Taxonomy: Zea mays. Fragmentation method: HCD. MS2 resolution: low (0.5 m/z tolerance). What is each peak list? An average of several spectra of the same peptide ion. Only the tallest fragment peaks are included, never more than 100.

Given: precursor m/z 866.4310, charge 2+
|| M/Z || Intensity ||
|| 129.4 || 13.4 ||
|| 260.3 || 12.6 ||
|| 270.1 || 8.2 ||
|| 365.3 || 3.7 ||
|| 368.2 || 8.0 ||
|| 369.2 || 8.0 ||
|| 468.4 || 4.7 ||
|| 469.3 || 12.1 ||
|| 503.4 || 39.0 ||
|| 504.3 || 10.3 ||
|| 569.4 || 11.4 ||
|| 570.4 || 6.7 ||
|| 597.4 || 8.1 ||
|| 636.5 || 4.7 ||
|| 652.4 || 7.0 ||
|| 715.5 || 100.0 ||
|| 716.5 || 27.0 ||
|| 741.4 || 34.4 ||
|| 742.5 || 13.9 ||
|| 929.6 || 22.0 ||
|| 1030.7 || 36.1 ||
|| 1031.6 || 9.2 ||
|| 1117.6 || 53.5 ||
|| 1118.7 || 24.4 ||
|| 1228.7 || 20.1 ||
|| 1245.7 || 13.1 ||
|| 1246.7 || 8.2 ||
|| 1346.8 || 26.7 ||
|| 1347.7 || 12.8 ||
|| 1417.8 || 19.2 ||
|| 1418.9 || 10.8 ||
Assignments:
- 715.5: y6
- 1117.6: y10
- 503.4: y4
- 1030.7: y9
- 716.5: y6 13C
- 1346.8: y12
- 1118.7: y10 13C
- 929.6: y8
- 1228.7: y11-NH3
- 1417.8: y13
- 1245.7: y11
- 1347.7: y12 13C
- 260.3: y2
- 469.3: b5-H2O
- 1418.9: y13 13C
- 504.3: y4 13C
- 1031.6: y9 13C
- 1246.7: y11 13C
- 597.4: b6-H2O
- 369.2: b4-NH3
- 368.2: b4-H2O
Rank 1: NAEATQSTLTPDGWLK (prob. 99%)
Formula: C75H118N20O27
Share of listed intensity explained: 82%
Order taken from the database: N1-E3, L9-T10, P11-D12, G13-W14, L15-K16